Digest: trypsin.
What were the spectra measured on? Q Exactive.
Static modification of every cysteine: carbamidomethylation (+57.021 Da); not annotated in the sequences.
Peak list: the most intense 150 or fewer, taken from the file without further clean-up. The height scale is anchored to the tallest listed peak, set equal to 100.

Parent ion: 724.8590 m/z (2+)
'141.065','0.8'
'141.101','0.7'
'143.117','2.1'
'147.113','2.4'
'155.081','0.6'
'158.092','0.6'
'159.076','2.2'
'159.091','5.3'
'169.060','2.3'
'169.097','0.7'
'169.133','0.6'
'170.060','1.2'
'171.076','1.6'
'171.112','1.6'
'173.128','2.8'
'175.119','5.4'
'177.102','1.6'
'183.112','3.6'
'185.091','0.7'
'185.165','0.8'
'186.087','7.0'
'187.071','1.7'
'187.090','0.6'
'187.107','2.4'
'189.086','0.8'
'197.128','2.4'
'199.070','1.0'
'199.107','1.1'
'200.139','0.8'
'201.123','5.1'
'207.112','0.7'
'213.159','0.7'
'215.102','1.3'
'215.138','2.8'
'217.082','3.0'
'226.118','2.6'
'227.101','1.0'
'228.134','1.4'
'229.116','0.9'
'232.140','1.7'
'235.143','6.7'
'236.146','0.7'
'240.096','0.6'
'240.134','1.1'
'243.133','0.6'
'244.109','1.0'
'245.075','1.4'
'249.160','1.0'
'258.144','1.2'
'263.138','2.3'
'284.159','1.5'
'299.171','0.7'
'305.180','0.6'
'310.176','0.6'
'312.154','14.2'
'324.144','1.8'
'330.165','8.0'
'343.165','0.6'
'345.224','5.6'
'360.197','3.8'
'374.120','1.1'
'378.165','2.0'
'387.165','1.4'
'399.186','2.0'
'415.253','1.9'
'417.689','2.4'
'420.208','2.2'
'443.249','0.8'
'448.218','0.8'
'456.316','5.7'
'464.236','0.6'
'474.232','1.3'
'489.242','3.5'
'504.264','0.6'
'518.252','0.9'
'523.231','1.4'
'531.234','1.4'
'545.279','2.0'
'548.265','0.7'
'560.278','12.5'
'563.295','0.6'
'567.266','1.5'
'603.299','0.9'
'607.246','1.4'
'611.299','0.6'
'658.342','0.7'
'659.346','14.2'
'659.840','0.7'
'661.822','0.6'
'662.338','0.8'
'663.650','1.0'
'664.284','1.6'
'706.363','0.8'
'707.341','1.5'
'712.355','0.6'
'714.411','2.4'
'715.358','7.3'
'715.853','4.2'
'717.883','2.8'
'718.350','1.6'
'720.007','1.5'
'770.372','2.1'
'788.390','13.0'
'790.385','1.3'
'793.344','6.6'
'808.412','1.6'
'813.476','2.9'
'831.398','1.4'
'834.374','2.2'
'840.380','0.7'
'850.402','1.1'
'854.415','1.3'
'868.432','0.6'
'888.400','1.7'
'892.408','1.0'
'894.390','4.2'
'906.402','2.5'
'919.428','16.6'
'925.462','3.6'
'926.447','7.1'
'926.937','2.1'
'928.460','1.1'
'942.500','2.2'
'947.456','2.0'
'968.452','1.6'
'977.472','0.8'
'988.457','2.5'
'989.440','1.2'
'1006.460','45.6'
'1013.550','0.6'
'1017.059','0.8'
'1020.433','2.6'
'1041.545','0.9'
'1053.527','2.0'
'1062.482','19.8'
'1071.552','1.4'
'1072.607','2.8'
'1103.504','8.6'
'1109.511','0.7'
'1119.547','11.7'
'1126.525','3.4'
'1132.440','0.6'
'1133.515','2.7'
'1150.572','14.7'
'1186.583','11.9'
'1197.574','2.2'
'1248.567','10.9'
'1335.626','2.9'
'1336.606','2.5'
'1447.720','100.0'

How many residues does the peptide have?
Its length is 13 residues.

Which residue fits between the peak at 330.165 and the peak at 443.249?
Spacing 113.084 -> leucine or isoleucine (L/I), residue mass 113.084.

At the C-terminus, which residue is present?
Arginine (R).

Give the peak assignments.
y1-NH3 158.092; a2 173.128; y1 175.119; b2-H2O 183.112; b2 201.123; y2 232.140; b3-H2O 312.154; b3 330.165; y3 360.197; a4 415.253; b4 443.249; y4 489.242; y5 560.278; y6 659.346; y7-H2O 770.372; y7 788.390; y8 919.428; y9-H2O 988.457; y9-NH3 989.440; y9 1006.460; y10 1119.547; y12 1335.626

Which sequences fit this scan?
ISEISMEVAEQGR, 99%

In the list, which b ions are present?
b2, b3 and b4.